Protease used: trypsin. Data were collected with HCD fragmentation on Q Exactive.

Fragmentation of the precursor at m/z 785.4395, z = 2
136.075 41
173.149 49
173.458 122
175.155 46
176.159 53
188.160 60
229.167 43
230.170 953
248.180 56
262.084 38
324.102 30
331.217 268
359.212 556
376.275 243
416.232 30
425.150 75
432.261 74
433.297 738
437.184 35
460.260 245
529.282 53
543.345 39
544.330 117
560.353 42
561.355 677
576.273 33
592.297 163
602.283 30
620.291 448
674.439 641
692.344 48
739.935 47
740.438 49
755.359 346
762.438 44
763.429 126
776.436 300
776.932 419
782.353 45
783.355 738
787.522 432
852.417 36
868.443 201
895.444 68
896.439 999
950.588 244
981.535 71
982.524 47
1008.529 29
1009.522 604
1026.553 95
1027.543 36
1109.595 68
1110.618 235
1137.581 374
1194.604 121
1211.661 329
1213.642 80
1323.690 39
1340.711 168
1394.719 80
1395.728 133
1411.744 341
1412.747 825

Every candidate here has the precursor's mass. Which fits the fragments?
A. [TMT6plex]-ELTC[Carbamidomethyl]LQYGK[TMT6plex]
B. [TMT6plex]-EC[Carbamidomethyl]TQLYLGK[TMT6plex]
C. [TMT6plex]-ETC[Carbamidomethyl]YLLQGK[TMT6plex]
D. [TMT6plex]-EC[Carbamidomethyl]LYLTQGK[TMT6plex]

C
Matched ions (b and y): 6 for A, 8 for B, 16 for C and 8 for D.

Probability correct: 0.99
Assigned peaks:
mz,ion
896.439,b5
230.170,tag ion
433.297,y2
783.355,b4
561.355,y3
674.439,y4
1009.522,b6
359.212,b1
620.291,b3
787.522,y5
776.932,prec-NH3²⁺
1137.581,b7
755.359,a4
1211.661,y8
776.436,prec-H2O²⁺
331.217,a1
460.260,b2
950.588,y6
376.275,y1
1110.618,y7
868.443,a5
592.297,a3
1194.604,b8
544.330,y3-NH3
425.150,internal TC[Carbamidomethyl]Y
432.261,a2
136.075,immonium Y
543.345,y3-H2O
262.084,internal TC[Carbamidomethyl]
437.184,internal C[Carbamidomethyl]YL
324.102,internal C[Carbamidomethyl]Y
602.283,b3-H2O